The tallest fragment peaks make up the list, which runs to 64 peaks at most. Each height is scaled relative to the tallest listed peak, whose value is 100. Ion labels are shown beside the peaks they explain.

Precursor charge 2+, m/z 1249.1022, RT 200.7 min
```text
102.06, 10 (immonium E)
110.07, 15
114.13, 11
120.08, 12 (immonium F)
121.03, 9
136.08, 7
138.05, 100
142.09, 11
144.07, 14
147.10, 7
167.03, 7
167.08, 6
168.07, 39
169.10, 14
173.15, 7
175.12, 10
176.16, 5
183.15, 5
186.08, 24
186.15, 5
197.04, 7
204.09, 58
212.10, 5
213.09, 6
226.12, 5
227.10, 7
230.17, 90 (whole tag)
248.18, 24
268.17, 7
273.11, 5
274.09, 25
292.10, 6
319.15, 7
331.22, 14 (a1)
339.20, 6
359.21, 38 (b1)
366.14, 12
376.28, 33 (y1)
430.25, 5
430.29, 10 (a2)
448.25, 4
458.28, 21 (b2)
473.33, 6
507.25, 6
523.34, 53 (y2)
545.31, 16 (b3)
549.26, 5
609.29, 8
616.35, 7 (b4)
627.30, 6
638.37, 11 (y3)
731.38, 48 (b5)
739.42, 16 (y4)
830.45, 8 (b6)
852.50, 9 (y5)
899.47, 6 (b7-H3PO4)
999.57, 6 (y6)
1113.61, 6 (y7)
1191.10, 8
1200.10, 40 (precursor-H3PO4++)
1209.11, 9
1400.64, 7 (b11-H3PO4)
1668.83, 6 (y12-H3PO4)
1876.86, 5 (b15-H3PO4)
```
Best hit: (tmt)-EVSADVS(ph)EEENFLTDFK(tmt)
Confidence in the match: 99%
Modified residues: a TMT 6/10/11-plex tag on the N-terminus, phosphorylation on S7 and a TMT 6/10/11-plex tag on K17; Elemental formula: C101[13C]8H168N21[15N]2O41P; Calculated mass: 2496.1715 Da; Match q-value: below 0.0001; Species: Mus musculus

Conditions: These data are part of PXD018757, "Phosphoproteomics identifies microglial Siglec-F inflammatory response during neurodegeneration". The material is from Mus musculus. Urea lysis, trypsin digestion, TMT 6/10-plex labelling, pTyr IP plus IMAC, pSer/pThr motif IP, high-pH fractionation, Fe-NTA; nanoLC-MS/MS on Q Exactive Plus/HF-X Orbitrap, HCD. Sample details: method: TMT labelled, phosphopeptide enrichment, LC-MS/MS. The peptides come from proteins digested with trypsin. Fragmentation | HCD.